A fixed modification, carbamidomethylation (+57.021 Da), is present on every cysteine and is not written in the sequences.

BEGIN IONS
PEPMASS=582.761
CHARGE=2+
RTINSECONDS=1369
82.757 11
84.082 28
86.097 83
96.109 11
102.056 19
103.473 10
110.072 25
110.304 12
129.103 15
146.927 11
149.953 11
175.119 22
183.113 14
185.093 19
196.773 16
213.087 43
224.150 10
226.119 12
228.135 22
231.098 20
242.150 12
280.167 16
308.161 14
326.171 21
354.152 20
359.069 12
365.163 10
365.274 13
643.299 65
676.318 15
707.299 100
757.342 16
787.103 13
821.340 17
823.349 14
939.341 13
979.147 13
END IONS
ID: ETLNPQM[Oxidation]CR
Est. probability: 98%
Next best: none in contention
Modifications: oxidation on M7 | Calculated mass: 1163.5063 Da | Bond coverage: 4 of 8 | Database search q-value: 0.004 | Residues whose order the peaks leave open: E1-T2, P5-C8
Marked peaks: y1 175.119; y5 707.299; y5++ 354.152; y6 821.340; b2 231.098; y5-CH4SO 643.299; y6-CH4SO 757.342; b2-H2O 213.087; b3-H2O 326.171; a1 102.056; PQ internal 226.119; LN internal 228.135; imm. L/I 86.097

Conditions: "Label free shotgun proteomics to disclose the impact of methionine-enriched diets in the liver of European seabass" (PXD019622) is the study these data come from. In terms of species, the sample is from Dicentrarchus labrax. Conditions of this sample: material: liver; time: 85 days of feeding. Protease used: trypsin. Acquired on Q Exactive.